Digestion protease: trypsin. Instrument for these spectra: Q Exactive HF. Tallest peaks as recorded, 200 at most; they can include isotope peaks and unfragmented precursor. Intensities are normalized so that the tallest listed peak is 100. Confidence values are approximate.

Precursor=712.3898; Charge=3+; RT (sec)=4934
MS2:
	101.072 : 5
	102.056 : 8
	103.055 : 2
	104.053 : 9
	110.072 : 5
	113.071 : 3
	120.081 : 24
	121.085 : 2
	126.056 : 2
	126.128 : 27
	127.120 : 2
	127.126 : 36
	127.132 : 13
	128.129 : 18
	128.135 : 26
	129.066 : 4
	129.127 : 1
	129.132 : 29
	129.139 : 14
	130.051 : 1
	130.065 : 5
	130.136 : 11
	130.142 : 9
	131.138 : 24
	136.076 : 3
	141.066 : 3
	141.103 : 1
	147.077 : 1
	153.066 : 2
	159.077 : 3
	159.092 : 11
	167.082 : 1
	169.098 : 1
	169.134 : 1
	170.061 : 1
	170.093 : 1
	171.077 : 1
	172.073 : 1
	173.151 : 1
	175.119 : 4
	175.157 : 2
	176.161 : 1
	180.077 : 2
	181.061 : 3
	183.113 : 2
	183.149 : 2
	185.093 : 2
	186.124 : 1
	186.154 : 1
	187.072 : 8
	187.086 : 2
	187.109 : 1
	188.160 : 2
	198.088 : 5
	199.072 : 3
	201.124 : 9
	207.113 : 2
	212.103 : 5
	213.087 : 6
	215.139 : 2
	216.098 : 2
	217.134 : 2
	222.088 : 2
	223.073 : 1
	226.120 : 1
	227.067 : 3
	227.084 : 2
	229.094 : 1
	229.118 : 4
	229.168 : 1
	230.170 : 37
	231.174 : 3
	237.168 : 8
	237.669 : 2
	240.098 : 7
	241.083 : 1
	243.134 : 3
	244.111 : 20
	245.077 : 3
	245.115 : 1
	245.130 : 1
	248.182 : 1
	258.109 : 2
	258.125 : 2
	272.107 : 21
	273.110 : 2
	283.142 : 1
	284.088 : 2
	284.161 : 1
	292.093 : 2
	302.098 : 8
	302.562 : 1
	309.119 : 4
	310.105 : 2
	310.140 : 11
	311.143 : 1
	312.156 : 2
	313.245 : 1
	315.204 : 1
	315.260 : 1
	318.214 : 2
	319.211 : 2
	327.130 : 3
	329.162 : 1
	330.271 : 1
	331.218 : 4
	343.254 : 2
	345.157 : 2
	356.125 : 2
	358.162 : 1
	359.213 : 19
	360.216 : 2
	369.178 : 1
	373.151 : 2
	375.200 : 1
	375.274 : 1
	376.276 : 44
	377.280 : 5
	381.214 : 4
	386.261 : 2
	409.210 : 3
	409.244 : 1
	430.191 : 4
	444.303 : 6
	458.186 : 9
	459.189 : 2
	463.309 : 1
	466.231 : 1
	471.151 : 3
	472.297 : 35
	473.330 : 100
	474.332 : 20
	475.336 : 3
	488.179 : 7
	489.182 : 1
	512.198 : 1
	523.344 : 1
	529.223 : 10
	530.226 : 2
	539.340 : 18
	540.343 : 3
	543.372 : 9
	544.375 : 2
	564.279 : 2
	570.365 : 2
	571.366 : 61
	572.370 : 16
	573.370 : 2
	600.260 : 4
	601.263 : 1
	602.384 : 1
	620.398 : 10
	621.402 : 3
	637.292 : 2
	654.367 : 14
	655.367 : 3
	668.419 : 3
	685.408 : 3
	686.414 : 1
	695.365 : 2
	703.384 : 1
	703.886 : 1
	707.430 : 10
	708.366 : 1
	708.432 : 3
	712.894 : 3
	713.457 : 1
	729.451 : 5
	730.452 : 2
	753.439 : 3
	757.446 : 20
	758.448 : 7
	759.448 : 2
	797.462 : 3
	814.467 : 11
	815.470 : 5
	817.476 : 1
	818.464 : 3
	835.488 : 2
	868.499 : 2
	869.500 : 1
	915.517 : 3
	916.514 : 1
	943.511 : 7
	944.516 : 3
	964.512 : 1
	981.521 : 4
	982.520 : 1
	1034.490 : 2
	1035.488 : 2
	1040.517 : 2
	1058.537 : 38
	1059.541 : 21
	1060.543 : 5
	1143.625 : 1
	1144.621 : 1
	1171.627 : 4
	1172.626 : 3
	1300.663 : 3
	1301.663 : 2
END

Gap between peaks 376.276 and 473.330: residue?
The residue matching the gap of 97.054 is proline (P), residue mass 97.053.

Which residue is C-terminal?
Residue: lysine (K).

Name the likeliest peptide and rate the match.
[TMT6plex]-ELVWGEDLEQSFPK[TMT6plex] - 99%

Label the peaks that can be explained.
imm Q 101.072, imm E 102.056, imm F 120.081, imm F 13C 121.085, tag reporter 126.128, tag reporter 127.120, tag reporter 127.126, tag reporter 127.132, tag reporter 128.129, tag reporter 128.135, tag reporter 129.127, tag reporter 129.132, tag reporter 129.139, tag reporter 130.136, tag reporter 130.142, tag reporter 131.138, internal-GE-CO 159.077, imm W 159.092, internal-GE 187.072, internal-QS-H2O 198.088, internal-DL-CO 201.124, internal-LE-CO 215.139, internal-QS 216.098, internal-FP-CO 217.134, internal-ED-H2O 227.067, internal-DL 229.118, intact tag 230.170, intact tag 13C 231.174, y2²⁺ 237.168, y2²⁺ 13C 237.669, internal-EQ-H2O 240.098, internal-LE 243.134, internal-ED 245.077, internal-FP 245.130, internal-EQ 258.109, internal-GED-H2O 284.088, internal-GED 302.098, a1 331.218, internal-EDL 358.162, b1 359.213, b1 13C 360.216, internal-WGE 373.151, y1 376.276, y1 13C 377.280, y5-H2O²⁺ 409.244, a2 444.303, b2 472.297, y2 473.330, y2 13C 474.332, y2 13C2 475.336, internal-WGED 488.179, internal-WGED 13C 489.182, a3 543.372, a3 13C 544.375, b3 571.366, b3 13C 572.370, b3 13C2 573.370, y3-H2O 602.384, y3 620.398, y3 13C 621.402, y4 707.430, y4 13C 708.432, a4 729.451, a4 13C 730.452, b4 757.446, b4 13C 758.448, b4 13C2 759.448, b5 814.467, b5 13C 815.470, y5-H2O 817.476, y5-NH3 818.464, y5 835.488, a6 915.517, a6 13C 916.514, b6 943.511, b6 13C 944.516, b7-H2O 1040.517, b7 1058.537, b7 13C 1059.541, b7 13C2 1060.543, a8 1143.625, a8 13C 1144.621, b8 1171.627, b8 13C 1172.626, b9 1300.663, b9 13C 1301.663

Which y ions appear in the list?
y1, y2, y3, y4 and y5.

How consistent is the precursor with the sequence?
Theory gives m/z 712.3857; the error is then +5.8 ppm.

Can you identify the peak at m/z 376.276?
The identity of the m/z 376.276 peak is y1: the last residue (K), charge 1+.

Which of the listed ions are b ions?
b1, b2, b3, b4, b5, b6, b7, b8 and b9.